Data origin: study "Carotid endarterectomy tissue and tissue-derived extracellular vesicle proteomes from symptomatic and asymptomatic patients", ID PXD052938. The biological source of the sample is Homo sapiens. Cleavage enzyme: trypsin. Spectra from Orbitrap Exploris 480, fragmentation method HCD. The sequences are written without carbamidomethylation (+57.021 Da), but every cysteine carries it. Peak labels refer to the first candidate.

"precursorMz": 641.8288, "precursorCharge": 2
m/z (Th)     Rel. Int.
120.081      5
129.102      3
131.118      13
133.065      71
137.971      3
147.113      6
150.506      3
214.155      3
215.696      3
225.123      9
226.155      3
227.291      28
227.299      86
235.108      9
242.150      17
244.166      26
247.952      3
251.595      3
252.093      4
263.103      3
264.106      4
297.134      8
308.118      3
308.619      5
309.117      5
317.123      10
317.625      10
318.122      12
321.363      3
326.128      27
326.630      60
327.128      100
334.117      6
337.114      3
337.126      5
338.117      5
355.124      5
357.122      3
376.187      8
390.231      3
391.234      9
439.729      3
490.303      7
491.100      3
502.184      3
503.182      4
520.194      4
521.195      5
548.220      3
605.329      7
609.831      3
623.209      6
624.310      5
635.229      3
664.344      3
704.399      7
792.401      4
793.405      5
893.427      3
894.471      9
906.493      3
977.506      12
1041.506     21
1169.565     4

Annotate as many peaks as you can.
- 120.081: immonium F
- 129.102: y_1-H2O
- 147.113: y_1
- 214.155: a_2
- 225.123: b_2-NH3
- 226.155: y_2-H2O
- 242.150: b_2
- 244.166: y_2
- 391.234: y_3
- 490.303: y_4
- 605.329: y_5
- 609.831: prec-CH4SO 2+
- 704.399: y_6
- 894.471: y_7
- 977.506: y_8-CH4SO
- 1041.506: y_8
- 1169.565: y_9

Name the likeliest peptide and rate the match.
LQM(ox)W(kyn)VDVFPK, probability 90%

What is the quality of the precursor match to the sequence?
The theoretical value, m/z 641.8286, yields a relative error of +0.2 ppm.

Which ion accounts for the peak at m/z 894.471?
m/z 894.471 is due to y_7, that is, the last 7 residues (WVDVFPK), charge 1+.

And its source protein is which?
Myoferlin (MYOF, Q9NZM1), residues 1760 to 1769.